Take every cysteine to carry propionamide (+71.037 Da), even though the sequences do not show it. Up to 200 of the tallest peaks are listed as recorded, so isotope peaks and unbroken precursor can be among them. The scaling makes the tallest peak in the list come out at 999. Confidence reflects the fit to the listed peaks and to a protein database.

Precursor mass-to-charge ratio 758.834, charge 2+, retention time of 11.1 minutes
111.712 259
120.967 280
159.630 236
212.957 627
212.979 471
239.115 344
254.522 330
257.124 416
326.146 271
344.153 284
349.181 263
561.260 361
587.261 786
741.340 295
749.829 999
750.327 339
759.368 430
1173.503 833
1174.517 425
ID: QQSPSGEAGNPDSSR, probability 0.90
PTMs: none; Formula: C58H93N21O27; Matched intensity: 59%; Cleavages seen: 4 of 14; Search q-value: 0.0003
Peak assignments: 349.18 [y3 +SSR] | 561.26 [y5 +PD] | 1173.50 [y12] | 587.26 [y12 2+] | 257.12 [b2 +QQ] | 344.15 [b3 +S] | 239.12 [b2-H2O] | 326.15 [b3-H2O] | 749.83 [precursor-H2O 2+] | 750.33 [precursor-H2O 2+ isotope]

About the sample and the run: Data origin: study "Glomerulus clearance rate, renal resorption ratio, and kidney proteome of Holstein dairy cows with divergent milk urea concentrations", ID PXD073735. This sample is of Bos taurus origin. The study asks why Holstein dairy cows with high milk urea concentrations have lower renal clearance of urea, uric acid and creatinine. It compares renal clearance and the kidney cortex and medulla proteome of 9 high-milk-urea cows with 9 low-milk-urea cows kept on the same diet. The proteins were cleaved with trypsin. The data come from Q Exactive HF.